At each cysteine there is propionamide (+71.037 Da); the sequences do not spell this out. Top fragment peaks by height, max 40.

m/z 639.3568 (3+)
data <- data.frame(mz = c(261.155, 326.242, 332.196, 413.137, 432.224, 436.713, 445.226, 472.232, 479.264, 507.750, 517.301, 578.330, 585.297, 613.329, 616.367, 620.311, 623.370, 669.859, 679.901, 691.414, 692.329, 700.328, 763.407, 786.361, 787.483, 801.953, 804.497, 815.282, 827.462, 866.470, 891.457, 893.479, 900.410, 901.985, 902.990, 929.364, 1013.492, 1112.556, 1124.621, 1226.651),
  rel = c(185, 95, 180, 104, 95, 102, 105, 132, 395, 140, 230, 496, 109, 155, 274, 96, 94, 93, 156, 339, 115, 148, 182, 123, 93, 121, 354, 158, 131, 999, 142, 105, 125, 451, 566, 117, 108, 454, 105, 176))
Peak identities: y2 +NK at 261.155, y3 +A at 332.196, y4 +F at 479.264, y5 +V at 578.330, y6 +L at 691.414, y7 +L at 804.497, y11 2+ at 623.370, y12 2+ +L at 679.901, y14 2+ +DE at 801.953, y15 2+ +E at 866.470, y16 2+ +A at 901.985, b9 at 1013.492, b10 +V at 1112.556, b11 2+ +L at 613.329, b12 2+ +L at 669.859, y7-NH3 at 787.483, y16-NH3 2+ at 893.479, int. VLL at 326.242, int. VFAN at 432.224
Top candidate: LAEDELRDAVLLVFANK
Certainty: 0.99
Theoretical neutral mass: 1915.0415 Da | Error: +3.7 ppm | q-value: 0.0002 | Stretches of unproven order: D4-E5, R7-A9, N16-K17

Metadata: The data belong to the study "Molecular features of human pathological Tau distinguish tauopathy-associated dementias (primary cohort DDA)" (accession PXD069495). Organism: Homo sapiens. Protease used: trypsin. Instrument = timsTOF Pro.